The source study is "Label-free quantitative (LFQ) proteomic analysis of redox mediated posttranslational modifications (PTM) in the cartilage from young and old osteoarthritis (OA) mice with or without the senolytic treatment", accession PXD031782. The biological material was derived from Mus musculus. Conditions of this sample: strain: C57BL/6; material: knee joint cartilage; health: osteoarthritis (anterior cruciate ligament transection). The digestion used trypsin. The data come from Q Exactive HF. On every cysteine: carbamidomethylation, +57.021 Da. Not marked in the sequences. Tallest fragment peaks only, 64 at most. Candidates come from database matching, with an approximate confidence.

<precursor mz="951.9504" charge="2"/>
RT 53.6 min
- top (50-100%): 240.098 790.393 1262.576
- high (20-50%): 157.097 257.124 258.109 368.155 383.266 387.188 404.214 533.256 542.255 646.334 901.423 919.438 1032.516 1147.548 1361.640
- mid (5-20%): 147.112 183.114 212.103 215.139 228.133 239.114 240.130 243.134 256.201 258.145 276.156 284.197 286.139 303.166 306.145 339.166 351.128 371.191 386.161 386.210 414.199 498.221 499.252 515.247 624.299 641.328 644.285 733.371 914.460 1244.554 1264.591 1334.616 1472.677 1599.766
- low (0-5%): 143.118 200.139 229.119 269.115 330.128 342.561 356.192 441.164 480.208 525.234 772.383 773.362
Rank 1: [Carbamyl]-LEQQVDDLEGSLEQEK
Estimated probability: 70%
Measured neutral mass: 1901.886 Da
Ion assignments:
  147.11 y1
  276.16 y2
  404.21 y3
  533.26 y4
  646.33 y5
  733.37 y6
  790.39 y7
  919.44 y8
  1032.52 y9
  1147.55 y10
  1262.58 y11
  1361.64 y12
  157.10 b1
  286.14 b2
  414.20 b3
  542.26 b4
  641.33 b5
  387.19 y3-NH3
  515.25 y4-H2O
  772.38 y7-H2O
  773.36 y7-NH3
  901.42 y8-H2O
  1244.55 y11-H2O
  1472.68 y13-NH3
  1599.77 y14-H2O
  525.23 b4-NH3
  624.30 b5-NH3
  258.15 a2
  200.14 internal-QV-CO
  215.14 internal-LE-CO
  228.13 internal-QV
  229.12 internal-DL
  240.10 internal-EQ-H2O
  243.13 internal-LE
  257.12 internal-QQ
  258.11 internal-EQ
  330.13 internal-VDD
  356.19 internal-QQV
  371.19 internal-LEQ